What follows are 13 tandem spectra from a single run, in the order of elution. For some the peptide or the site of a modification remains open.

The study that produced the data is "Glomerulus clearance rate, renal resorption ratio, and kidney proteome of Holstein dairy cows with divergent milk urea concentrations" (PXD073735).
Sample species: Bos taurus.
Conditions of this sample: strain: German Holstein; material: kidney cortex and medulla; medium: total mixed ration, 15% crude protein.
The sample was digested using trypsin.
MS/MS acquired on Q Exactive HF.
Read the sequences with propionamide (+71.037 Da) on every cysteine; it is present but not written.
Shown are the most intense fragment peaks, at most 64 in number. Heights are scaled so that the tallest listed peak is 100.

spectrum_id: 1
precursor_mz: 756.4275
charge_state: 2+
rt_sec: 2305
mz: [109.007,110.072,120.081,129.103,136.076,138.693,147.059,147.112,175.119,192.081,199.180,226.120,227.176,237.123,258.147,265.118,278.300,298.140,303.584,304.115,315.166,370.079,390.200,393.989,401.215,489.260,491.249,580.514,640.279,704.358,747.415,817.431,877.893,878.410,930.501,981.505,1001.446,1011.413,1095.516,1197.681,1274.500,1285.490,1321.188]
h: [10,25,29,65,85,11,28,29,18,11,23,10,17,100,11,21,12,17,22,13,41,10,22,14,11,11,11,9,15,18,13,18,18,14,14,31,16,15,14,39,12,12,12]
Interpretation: KGEPGLLISQVNEK - 90%
Interpreted peaks: y1 +K (147.112) | y3 +NE (390.200) | y4 +V (489.260) | y6 +SQ (704.358) | y7 +I (817.431) | y11 (1197.681) | b3 +KGE (315.166) | y1-H2O (129.103) | y2-H2O (258.147) | b3-NH3 (298.140) | p-H2O²⁺ (747.415)

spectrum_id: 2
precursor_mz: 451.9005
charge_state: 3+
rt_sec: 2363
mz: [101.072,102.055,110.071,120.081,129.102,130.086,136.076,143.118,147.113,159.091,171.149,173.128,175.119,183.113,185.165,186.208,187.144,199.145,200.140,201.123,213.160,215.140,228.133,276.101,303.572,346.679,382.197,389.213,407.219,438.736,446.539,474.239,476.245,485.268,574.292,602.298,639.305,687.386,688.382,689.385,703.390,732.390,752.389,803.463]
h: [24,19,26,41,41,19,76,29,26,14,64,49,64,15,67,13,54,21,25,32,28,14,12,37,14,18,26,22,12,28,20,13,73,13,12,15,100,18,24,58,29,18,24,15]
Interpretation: VVGAM(+15.99)QLYSVDR - 99%
Interpreted peaks: y1 +R (175.119) | y3 +VD (389.213) | y4 +S (476.245) | y5 +Y (639.305) | y6 +L (752.389) | b2 +VV (199.145) | b5 +GAM(+15.99) (474.239) | b6 +Q (602.298) | a2 (171.149) | internal VGA (228.133) | internal GAM(+15.99) (276.101) | immonium Q (101.072) | immonium Y (136.076)

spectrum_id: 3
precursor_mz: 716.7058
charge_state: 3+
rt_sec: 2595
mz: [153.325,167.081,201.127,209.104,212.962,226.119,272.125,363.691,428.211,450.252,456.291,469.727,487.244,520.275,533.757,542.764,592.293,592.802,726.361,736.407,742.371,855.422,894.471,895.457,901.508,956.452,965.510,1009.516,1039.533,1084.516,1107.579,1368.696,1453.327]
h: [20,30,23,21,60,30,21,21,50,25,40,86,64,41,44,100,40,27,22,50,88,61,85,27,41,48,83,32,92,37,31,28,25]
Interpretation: RGHVFEETQVAGTPM(+15.99)FVVK - 90%
Interpreted peaks: y6 (736.407) | y8 +GT (894.471) | y9 +A (965.510) | b4 (450.252) | b6 +FE (726.361) | b6²⁺ (363.691) | b7 +E (855.422) | b7²⁺ (428.211) | b8 +T (956.452) | b9 +Q (1084.516) | b9²⁺ (542.764) | b10²⁺ +V (592.293) | y9-CH4SO (901.508) | b8-H2O²⁺ (469.727) | b9-H2O²⁺ (533.757)

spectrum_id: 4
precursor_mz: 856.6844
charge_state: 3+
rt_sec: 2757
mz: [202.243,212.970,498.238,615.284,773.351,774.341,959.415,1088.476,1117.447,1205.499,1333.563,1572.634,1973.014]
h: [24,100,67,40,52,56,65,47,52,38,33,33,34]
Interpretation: TRDQNGTWEM(+15.99)ESNDNFEGYMK - 90%
Interpreted peaks: y4 (498.238) | y6 +FE (774.341) | y9 +NDN (1117.447) | y11 +ES (1333.563) | b5 (615.284) | b7 +GT (773.351) | b8 +W (959.415) | b9 +E (1088.476)

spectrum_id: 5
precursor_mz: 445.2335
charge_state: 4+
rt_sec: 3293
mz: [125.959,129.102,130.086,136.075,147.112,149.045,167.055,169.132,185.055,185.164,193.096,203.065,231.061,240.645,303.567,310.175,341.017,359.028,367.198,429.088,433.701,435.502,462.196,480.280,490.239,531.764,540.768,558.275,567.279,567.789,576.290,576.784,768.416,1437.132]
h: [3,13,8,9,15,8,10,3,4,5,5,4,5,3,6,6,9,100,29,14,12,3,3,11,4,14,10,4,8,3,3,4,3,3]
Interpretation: DDSSKPVHLTAFLGYK - 99%
Interpreted peaks: y1 +K (147.112) | y2 +Y (310.175) | y3 +G (367.198) | y4 +L (480.280) | y4²⁺ (240.645) | b2 +DD (231.061) | b8²⁺ (433.701) | b9²⁺ +L (490.239) | b10²⁺ +T (540.768) | b11²⁺ +A (576.290) | y1-H2O (129.102) | y1-NH3 (130.086) | b10-H2O²⁺ (531.764) | b11-H2O²⁺ (567.279) | a2 (203.065) | immonium Y (136.075)

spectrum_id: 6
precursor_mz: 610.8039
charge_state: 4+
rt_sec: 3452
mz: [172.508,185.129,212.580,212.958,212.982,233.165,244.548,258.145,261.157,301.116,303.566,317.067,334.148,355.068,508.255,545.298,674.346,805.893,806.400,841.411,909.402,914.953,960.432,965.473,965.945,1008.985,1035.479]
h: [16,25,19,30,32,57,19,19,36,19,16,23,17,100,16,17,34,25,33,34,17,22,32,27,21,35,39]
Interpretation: LFYSTFATEDRKEGMAAFVEK - 90%
Interpreted peaks: y14²⁺ (805.893) | y15²⁺ +A (841.411) | y16²⁺ +F (914.953) | y17²⁺ +T (965.473) | y18²⁺ +S (1008.985) | b2 +LF (261.157) | y2-H2O (258.145) | a2 (233.165) | y14²⁺ 13C (806.400)

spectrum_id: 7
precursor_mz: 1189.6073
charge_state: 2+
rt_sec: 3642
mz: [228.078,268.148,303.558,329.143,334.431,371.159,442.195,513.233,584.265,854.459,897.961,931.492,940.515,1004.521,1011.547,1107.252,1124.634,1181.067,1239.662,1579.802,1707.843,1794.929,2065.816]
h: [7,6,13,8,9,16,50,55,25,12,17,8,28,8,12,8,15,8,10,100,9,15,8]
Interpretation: (+42.01)-AAADAAASKPNEDLAPAAEALAAAR - 90%
Interpreted peaks: y10 (940.515) | y11 +A (1011.547) | y12 +L (1124.634) | y13 +D (1239.662) | y16 +PNE (1579.802) | y17²⁺ +K (854.459) | y18 +S (1794.929) | y18²⁺ (897.961) | y21²⁺ +AAA (1004.521) | b4 (371.159) | b5 +A (442.195) | b6 +A (513.233) | b7 +A (584.265) | p-NH3²⁺ (1181.067) | internal AADA (329.143)

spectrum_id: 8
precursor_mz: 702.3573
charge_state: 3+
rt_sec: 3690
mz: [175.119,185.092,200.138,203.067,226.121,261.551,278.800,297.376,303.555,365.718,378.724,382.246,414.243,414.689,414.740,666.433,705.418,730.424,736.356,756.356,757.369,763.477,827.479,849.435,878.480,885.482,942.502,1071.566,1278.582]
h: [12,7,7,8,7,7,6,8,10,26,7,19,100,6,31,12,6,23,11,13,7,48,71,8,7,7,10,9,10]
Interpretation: DDYKTLINAEDPPM(+15.99)IVVR - 90%
Interpreted peaks: y1 +R (175.119) | y6 (730.424) | y6²⁺ (365.718) | y7 +P (827.479) | y7²⁺ (414.243) | y8 +D (942.502) | b6 (736.356) | b7 +I (849.435) | b11 (1278.582) | y6-CH4SO (666.433) | y7-CH4SO (763.477) | y7-CH4SO²⁺ (382.246) | a2 (203.067)

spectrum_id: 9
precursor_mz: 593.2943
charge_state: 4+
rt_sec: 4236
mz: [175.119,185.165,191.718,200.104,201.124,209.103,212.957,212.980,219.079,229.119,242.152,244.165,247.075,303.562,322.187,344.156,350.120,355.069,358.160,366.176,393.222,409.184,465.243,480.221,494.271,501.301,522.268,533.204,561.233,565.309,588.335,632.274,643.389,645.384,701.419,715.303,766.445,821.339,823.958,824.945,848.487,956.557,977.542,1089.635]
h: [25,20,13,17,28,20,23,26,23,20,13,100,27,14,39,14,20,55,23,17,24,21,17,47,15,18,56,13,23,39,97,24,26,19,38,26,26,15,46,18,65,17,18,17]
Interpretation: VAM(+15.99)QDATAQMAM(+15.99)LQFISSGLPK - 50%; VAM(+15.99)QDATAQM(+15.99)AMLQFISSGLPK - 40%
Too few site-determining ions to place the modification firmly.
Interpreted peaks (first sequence): y2 +PK (244.165) | y5 +SGL (501.301) | y6 +S (588.335) | y7 +I (701.419) | y8 +F (848.487) | y10 +LQ (1089.635) | b5 (561.233) | b6 +A (632.274) | y5-H2O²⁺ (242.152) | b7-H2O (715.303) | internal MAM(+15.99) (350.120)

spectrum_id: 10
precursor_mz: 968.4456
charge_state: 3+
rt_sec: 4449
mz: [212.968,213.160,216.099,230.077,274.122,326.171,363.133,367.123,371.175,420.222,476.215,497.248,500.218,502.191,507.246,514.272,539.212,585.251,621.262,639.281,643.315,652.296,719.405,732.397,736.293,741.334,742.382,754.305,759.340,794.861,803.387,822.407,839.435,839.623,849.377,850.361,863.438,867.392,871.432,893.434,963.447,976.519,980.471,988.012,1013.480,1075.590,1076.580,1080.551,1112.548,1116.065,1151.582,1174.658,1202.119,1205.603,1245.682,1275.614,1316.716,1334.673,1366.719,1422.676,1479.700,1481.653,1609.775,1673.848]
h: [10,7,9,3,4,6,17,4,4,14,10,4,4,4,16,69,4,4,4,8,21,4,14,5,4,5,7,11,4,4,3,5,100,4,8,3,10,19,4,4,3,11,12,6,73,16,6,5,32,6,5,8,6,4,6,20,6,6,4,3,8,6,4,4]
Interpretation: SQM(+15.99)IYDIIDNSQGFYVCPVEPQNR - 99%
Interpreted peaks: y4 (514.272) | y5 +E (643.315) | y6 +V (742.382) | y7 +P (839.435) | y7²⁺ (420.222) | y8 +C (1013.480) | y8²⁺ (507.246) | y9 +V (1112.548) | y10 +Y (1275.614) | y11 +F (1422.676) | y12 +G (1479.700) | b2 +SQ (216.099) | b3 +M(+15.99) (363.133) | b4 +I (476.215) | b5 +Y (639.281) | b6 +D (754.305) | b7 +I (867.392) | b8 +I (980.471) | b13 (1481.653) | y4-NH3 (497.248) | y7-NH3 (822.407) | b5-H2O (621.262) | b6-H2O (736.293) | b7-CH4SO (803.387) | b7-H2O (849.377) | b7-NH3 (850.361) | b8-NH3 (963.447) | internal DN (230.077) | internal VC (274.122) | internal PVE (326.171) | internal VCP (371.175) | internal CPVE (500.218) | internal M(+15.99)IYD (539.212)

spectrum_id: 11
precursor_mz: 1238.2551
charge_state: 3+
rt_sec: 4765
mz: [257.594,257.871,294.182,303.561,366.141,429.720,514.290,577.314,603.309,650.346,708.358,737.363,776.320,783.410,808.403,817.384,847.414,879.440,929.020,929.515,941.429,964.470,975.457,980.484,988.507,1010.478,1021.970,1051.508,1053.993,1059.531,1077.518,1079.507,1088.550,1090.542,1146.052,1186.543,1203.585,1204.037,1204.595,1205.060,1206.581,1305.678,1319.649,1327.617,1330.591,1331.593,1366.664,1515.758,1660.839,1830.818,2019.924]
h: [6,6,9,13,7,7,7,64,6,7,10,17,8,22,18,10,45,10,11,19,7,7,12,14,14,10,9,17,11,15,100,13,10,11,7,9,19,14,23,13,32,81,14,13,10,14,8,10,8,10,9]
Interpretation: KIGYNPDTVAFVPISGWNGDDM(+15.99)LEPSANMPWFK - 85%
Interpreted peaks: y2 +FK (294.182) | y4 +PW (577.314) | y5 +M (708.358) | y8 +SAN (980.484) | y9 +P (1077.518) | y10 +E (1206.581) | y11 +L (1319.649) | y23²⁺ (1327.617) | b9 (988.507) | b10 +A (1059.531) | b12 +FV (1305.678)

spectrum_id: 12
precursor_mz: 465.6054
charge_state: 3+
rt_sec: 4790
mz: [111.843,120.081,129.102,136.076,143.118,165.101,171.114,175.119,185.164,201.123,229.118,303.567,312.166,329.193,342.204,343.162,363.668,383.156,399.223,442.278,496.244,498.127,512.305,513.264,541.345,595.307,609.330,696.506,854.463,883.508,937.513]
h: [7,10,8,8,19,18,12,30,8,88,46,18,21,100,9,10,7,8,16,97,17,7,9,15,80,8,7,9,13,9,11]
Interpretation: DLIGIDNLVIPGR - 99%
Interpreted peaks: y1 +R (175.119) | y3 +PG (329.193) | y3²⁺ (165.101) | y4 +I (442.278) | y5 +V (541.345) | y8 +DNL (883.508) | b2 +DL (229.118) | b3 +I (342.204) | b4 +G (399.223) | b5 +I (512.305) | b8 +DNL (854.463) | y3-NH3 (312.166) | b6-H2O (609.330) | a2 (201.123) | internal IG-CO (143.118) | internal IG (171.114) | internal IDN (343.162)

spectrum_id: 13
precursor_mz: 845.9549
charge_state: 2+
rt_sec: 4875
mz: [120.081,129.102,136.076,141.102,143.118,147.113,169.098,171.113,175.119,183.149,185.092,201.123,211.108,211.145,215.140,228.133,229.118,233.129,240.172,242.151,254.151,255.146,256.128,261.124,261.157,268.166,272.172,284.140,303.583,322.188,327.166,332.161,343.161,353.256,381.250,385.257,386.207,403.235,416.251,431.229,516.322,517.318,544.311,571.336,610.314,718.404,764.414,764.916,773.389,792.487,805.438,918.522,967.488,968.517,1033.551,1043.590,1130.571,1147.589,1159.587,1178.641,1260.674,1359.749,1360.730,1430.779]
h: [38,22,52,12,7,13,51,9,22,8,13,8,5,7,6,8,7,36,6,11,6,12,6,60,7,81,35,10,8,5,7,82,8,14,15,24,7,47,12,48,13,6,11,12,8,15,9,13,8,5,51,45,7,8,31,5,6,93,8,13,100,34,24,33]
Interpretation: YPAVINDISFWLPR - 99%
Interpreted peaks: y1 +R (175.119) | y2 +P (272.172) | y3 +L (385.257) | y4 +W (571.336) | y5 +F (718.404) | y6 +S (805.438) | y7 +I (918.522) | y8 +D (1033.551) | y9 +N (1147.589) | y10 +I (1260.674) | y11 +V (1359.749) | y12 +A (1430.779) | y13²⁺ +P (764.414) | b2 +YP (261.124) | b3 +A (332.161) | b4 +V (431.229) | b5 +I (544.311) | b7 +ND (773.389) | y2-NH3 (255.146) | y9-NH3 (1130.571) | a2 (233.129) | a4 (403.235) | a5 (516.322) | internal PA-CO (141.102) | internal AV-CO (143.118) | internal PA (169.098) | internal AV (171.113) | internal LP-CO (183.149) | internal IS (201.123) | internal LP (211.145) | internal IN (228.133) | internal DI (229.118) | internal PAV (268.166) | internal IND (343.161) | internal PAVI (381.250) | immonium F (120.081) | immonium Y (136.076) | y13²⁺ 13C (764.916)